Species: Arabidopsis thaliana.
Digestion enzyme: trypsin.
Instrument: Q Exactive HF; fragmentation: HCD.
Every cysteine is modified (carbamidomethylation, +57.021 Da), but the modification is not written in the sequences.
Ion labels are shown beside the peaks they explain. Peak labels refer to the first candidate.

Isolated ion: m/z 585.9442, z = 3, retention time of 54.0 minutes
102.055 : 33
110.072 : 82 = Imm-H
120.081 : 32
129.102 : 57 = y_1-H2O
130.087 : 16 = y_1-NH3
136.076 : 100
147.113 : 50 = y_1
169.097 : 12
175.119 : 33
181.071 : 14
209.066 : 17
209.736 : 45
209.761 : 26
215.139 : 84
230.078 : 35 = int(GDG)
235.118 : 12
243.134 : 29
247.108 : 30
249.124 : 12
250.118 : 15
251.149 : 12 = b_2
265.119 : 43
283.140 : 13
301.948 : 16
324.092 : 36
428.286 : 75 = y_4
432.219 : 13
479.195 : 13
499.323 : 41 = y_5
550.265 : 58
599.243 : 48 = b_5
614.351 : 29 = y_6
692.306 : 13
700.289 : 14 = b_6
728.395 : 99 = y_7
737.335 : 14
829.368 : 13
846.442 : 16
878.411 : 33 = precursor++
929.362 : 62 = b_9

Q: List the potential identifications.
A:
- HICGMTGDGVNDAPALK (99%)

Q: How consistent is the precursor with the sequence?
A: The expected m/z is 585.9433, making the error +1.6 ppm.

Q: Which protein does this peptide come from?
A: ATPase 3, plasma membrane-type (AHA3, P20431), residues 582 to 598; the same sequence is also encoded elsewhere (other genes: 22).

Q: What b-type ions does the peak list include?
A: b2, b5, b6 and b9.